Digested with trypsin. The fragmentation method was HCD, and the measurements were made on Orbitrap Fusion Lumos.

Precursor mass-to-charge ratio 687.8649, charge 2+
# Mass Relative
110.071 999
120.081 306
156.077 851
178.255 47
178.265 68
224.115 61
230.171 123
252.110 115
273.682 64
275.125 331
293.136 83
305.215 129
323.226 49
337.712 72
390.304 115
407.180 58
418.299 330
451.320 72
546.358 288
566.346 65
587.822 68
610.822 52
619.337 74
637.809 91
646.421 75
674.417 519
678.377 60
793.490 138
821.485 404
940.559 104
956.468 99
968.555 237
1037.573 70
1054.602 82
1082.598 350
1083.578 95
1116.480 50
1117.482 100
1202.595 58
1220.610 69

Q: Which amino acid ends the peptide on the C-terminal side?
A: H, histidine.

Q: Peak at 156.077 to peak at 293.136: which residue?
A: The spacing of 137.059 matches histidine (H), whose residue mass is 137.059.

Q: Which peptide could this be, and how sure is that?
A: (+304.21)-LQQFFNHH (prob. 0.99)

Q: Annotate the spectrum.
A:
ion	m/z
y1	156.08
y2	293.14
y3	407.18
b1	418.30
b2	546.36
b3	674.42
b4	821.49
b5	968.56
b6	1082.60
y2-H2O	275.13
a1	390.30
a3	646.42
a4	793.49
a5	940.56
a6	1054.60
internal-NH-CO	224.12
internal-NH	252.11
imm(H)	110.07
imm(F)	120.08
intact tag	305.22

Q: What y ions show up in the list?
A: y1, y2 and y3.

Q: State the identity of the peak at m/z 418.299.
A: m/z 418.299, ion b1, the first residue (L), charge 1+.